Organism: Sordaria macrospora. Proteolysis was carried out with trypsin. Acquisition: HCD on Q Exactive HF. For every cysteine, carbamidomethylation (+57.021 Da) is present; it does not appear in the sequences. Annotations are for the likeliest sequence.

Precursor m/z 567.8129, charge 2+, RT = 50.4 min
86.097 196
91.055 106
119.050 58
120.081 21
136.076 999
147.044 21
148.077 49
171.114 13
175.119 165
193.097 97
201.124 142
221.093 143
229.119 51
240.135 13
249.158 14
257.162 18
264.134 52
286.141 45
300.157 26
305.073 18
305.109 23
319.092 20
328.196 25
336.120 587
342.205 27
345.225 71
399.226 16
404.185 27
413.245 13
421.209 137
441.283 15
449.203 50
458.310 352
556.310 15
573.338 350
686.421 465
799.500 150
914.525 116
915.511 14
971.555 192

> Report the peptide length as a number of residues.
10 residues in total.

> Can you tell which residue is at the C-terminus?
Arginine, i.e. R.

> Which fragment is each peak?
{"y1 +R": 175.119, "y3 +AV": 345.225, "y4 +I": 458.310, "y5 +D": 573.338, "y6 +I": 686.421, "y7 +I": 799.500, "y8 +D": 914.525, "y9 +G": 971.555, "b2 +YG": 221.093, "b3 +D": 336.120, "b4 +I": 449.203, "y2-17": 257.162, "y3-17": 328.196, "y4-17": 441.283, "y5-17": 556.310, "a2": 193.097, "a4": 421.209, "int(AV)": 171.114, "int(DI-28)": 201.124, "int(DI)": 229.119, "int(GDI)": 286.141, "int(DIA)": 300.157, "int(DII)": 342.205, "int(GDII)": 399.226, "immonium L/I": 86.097, "immonium Y": 136.076}

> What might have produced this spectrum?
YGDIIDIAVR
Probability: 99%
Next best: none in contention